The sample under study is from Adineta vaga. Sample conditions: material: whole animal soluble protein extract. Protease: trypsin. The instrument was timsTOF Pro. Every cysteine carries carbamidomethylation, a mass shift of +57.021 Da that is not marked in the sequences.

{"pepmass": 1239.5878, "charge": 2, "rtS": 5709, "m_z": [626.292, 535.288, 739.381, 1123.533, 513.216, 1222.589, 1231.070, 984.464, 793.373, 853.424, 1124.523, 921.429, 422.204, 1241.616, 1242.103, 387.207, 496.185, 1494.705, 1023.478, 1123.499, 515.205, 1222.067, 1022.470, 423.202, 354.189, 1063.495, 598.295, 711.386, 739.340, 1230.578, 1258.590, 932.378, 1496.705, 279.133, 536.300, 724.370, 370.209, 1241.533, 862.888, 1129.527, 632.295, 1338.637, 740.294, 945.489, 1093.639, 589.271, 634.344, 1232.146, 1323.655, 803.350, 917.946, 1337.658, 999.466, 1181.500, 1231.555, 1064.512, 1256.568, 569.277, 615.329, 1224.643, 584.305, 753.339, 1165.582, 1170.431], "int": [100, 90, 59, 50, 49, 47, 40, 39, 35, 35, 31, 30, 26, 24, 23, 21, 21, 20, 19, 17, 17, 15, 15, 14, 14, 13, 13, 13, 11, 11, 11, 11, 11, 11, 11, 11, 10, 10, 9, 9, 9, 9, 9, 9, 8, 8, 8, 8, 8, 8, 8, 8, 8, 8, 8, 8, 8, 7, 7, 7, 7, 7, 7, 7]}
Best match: [Gln->pyro-Glu]-QLQCLINMGKSVTTQCQNMLK
Confidence: low
Alternatives: [Gln->pyro-Glu]-QLQCLLNMGKSVTTQCQNMLK - low
The sequence fits with Ile and with Leu.
Ions assigned, assuming the first:
y(6): 793.373
y(7): 921.429
y(8): 1022.470
y(9): 1123.533
y(10): 1222.589
y(18)^2+: 1063.495
b(4): 513.216
b(5): 626.292
b(6): 739.381
b(7): 853.424
b(8): 984.464
y(16)-H2O^2+: 917.946
b(4)-NH3: 496.185
b(9)-H2O: 1023.478
b(12)-H2O: 1337.658
b(12)-NH3: 1338.637
a(6): 711.386
precursor-H2O^2+: 1230.578
precursor-NH3^2+: 1231.070
internal CLI: 387.207